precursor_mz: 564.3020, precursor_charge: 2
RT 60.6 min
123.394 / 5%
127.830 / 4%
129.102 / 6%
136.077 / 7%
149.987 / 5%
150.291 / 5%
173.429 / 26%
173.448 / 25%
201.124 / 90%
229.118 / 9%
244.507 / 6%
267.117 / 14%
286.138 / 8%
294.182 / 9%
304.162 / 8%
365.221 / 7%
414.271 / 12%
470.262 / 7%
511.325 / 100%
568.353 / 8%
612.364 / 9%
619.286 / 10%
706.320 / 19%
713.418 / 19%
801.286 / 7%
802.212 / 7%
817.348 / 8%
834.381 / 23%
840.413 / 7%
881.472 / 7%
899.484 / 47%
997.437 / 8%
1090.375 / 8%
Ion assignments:
- y4+, 414.271
- y5+ +P, 511.325
- y7+ +TT, 713.418
- y9+ +GE, 899.484
- b2+ +DI, 229.118
- b3+ +G, 286.138
- y1-H2O+, 129.102
- y9-H2O+, 881.472
- a2+, 201.124
- internal PPV, 294.182
Peptide: DIGETTPPVAK (confidence 0.99)
Elemental formula: C49H82N12O18
Theoretical neutral mass: 1126.5870 Da
Precursor error: +2.2 ppm
Cleavages seen: 5 of 10
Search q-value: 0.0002
Organism: Mus musculus

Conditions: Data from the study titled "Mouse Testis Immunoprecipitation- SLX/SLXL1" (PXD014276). Species sampled: Mus musculus. The sample was digested using trypsin. Dissociation method: HCD.